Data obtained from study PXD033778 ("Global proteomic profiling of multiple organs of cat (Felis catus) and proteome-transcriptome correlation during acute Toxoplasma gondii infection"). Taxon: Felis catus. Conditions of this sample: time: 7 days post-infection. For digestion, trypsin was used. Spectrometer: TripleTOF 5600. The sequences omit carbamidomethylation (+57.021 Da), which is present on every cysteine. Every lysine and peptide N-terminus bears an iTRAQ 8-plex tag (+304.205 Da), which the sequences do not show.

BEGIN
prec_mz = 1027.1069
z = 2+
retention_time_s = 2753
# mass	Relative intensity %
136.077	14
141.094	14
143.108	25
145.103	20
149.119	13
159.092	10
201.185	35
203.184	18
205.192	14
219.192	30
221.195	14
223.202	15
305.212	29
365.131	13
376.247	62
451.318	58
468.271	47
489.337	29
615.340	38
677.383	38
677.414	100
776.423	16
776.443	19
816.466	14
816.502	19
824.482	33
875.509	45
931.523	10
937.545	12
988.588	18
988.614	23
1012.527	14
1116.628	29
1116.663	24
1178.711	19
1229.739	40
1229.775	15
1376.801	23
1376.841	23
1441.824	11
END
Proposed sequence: ALGTEVIQLFPEK, near certain, 99%
Modified residues: only the fixed ones | Formula: C81[13C]14H157N21[15N]2O26 | Error: -4.3 ppm | Intensity explained: 48% | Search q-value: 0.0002 | Observed mass: 2052.199 Da
Annotation: y1 at 451.32; y3 at 677.41; y4 at 824.48; y7 at 1178.71; b1 at 376.25; b2 at 489.34; b5 at 776.44; b6 at 875.51; b7 at 988.59; b8 at 1116.66; b9 at 1229.74; b10 at 1376.80; cleaved tag at 305.21